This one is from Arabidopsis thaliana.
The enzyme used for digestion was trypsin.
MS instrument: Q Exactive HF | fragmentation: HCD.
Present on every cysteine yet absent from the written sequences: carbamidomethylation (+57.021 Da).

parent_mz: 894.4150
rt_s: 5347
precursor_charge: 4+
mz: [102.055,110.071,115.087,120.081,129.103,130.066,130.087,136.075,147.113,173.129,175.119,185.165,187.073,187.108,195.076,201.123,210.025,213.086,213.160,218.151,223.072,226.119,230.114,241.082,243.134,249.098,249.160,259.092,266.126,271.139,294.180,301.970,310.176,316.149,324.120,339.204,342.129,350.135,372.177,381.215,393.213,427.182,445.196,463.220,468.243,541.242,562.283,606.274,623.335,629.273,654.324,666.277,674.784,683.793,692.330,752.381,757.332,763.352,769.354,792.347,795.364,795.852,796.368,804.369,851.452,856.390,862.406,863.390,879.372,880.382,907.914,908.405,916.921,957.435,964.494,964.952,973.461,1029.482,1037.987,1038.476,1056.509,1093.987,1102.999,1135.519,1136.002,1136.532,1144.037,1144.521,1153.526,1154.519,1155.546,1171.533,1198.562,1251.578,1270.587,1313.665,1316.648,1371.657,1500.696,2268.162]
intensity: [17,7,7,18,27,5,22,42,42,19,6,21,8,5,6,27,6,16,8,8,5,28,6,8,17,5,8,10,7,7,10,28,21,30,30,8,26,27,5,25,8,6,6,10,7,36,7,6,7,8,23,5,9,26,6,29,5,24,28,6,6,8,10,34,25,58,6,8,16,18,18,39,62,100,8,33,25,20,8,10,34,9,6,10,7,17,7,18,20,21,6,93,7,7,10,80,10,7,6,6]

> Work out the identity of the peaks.
147.113 → y1 +K
310.176 → y2 +Y
381.215 → y3 +A
541.242 → y4 +C
654.324 → y5 +L
769.354 → y6 +D
856.390 → y7 +S
957.435 → y8 +T
1056.509 → y9 +V
1171.533 → y10 +D
1270.587 → y11 +V
1371.657 → y12 +T
1500.696 → y13 +E
266.126 → b2 +QH
804.369 → b13^2
916.921 → b15^2 +PQ
973.461 → b16^2 +I
1037.987 → b17^2 +E
692.330 → b17^3
129.103 → y1-H2O
130.087 → y1-NH3
1038.476 → y9-H2O
1153.526 → y10-H2O
1154.519 → y10-NH3
249.098 → b2-NH3
862.406 → b7-H2O
863.390 → b7-NH3
629.273 → b10-NH3^2
795.364 → b13-H2O^2
795.852 → b13-NH3^2
907.914 → b15-H2O^2
908.405 → b15-NH3^2
964.952 → b16-NH3^2
1029.482 → b17-NH3^2
1093.987 → b18-NH3^2
1144.037 → b19-H2O^2
1144.521 → b19-NH3^2
1251.578 → b21-NH3^2
173.129 → int TV-CO
201.123 → int TV
226.119 → int PQ
241.082 → int EE-H2O
243.134 → int IE
259.092 → int EE
316.149 → int TVD
339.204 → int PQI
372.177 → int IEE
445.196 → int ETVD
468.243 → int PQIE
102.055 → E immonium
110.071 → H immonium
136.075 → Y immonium

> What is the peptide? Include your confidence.
1. QHCLNNICPHVYAPQIEETVDVTSDLCAYK (99%)

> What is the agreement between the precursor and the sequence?
The calculated value is m/z 894.4154, and the resulting error is -0.5 ppm.

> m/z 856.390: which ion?
The peak at m/z 856.390 belongs to y7, i.e. the last 7 residues (SDLCAYK), charge 1+.

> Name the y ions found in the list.
y1, y2, y3, y4, y5, y6, y7, y8, y9, y10, y11, y12 and y13.